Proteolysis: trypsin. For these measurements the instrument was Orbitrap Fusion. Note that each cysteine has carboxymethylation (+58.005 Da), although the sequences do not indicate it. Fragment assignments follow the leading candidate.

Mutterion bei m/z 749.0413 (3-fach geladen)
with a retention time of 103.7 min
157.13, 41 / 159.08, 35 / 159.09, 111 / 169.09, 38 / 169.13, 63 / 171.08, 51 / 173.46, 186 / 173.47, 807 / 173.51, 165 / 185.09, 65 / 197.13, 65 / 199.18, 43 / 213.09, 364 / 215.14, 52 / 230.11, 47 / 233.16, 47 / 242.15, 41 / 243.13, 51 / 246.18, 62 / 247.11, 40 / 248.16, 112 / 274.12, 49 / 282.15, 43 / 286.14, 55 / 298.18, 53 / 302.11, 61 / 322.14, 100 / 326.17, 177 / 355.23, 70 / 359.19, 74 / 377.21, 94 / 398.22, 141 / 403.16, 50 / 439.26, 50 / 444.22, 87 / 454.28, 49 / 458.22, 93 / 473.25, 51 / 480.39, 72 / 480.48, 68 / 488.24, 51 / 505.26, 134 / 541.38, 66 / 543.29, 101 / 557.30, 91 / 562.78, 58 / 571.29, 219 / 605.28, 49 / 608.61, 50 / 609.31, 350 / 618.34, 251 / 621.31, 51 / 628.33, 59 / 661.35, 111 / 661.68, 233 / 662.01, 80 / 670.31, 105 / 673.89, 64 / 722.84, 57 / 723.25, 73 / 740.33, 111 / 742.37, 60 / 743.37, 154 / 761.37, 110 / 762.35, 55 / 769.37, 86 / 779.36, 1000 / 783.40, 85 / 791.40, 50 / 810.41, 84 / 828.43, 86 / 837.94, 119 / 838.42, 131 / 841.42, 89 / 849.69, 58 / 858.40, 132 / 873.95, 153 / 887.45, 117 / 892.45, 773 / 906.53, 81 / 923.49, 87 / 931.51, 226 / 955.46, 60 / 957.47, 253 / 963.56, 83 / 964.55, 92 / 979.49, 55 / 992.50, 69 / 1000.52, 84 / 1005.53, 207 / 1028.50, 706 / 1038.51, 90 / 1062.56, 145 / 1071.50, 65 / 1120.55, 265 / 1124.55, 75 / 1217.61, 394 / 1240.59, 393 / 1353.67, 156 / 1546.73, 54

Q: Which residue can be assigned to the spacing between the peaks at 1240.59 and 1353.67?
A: The spacing of 113.08 matches leucine or isoleucine (L/I), whose residue mass is 113.08.

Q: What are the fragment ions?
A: imm(W) = 159.09, internal PD-CO = 185.09, internal PD = 213.09, internal LQ = 242.15, y2 = 248.16, internal DW-CO = 274.12, b3 = 286.14, internal DW = 302.11, internal PDI = 326.17, y3-H2O = 359.19, y3 = 377.21, internal CLQ = 403.16, internal PDIL = 439.26, internal KEEA = 458.22, y4-NH3 = 488.24, y4 = 505.26, a5 = 543.29, b5 = 571.29, y10++ = 609.31, y5 = 618.34, p-NH3+++ = 743.37, y6 = 779.36, b7-H2O = 810.41, b7 = 828.43, y15++ = 887.45, y7 = 892.45, b8 = 957.47, a9 = 1000.52, y8 = 1005.53, b9 = 1028.50, y9 = 1120.55, y10 = 1217.61, b11 = 1240.59, b12 = 1353.67, y13 = 1546.73

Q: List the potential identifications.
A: GLDWVKEEAPDILCLQETK (very high)